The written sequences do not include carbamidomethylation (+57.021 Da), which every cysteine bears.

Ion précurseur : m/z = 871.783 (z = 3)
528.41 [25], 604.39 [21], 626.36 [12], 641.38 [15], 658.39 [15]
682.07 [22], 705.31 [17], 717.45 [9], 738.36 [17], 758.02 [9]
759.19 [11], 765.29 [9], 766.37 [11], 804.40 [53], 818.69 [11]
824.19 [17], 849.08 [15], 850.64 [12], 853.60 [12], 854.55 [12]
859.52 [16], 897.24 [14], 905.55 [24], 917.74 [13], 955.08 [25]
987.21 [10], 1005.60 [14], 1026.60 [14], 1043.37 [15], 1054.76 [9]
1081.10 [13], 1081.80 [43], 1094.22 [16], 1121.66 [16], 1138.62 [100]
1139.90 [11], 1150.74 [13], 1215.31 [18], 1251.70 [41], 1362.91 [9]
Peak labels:
- y4, 528.41
- y5, 641.38
- y6, 804.40
- y8, 1081.80
- y9, 1138.62
- y10, 1251.70
- y10^2, 626.36
- y16^2, 955.08
- y17^2, 1005.60
- b6, 604.39
- b7, 705.31
- b13^2, 682.07
- b14^2, 738.36
- b16^2, 824.19
- b17^2, 905.55
- b18^2, 987.21
- b20^2, 1094.22
- b21^2, 1150.74
- b22^2, 1215.31
- y9-17, 1121.66
- b15-18^2, 758.02
Suggested sequence: DGK(+8)PVVTPSQDMVLGNYYLTLER(+10) (0.99)
Modified residues: a heavy SILAC label on K3 and a heavy SILAC label on R23; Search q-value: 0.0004; Neutral mass: 2612.327 Da; Order taken from the database: D1-V6, P8-V13

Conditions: Source organism: Staphylococcus aureus subsp. aureus str. Newman. Peptides were produced with trypsin as the protease. Low-resolution MS/MS; allow 0.5 m/z on fragment masses.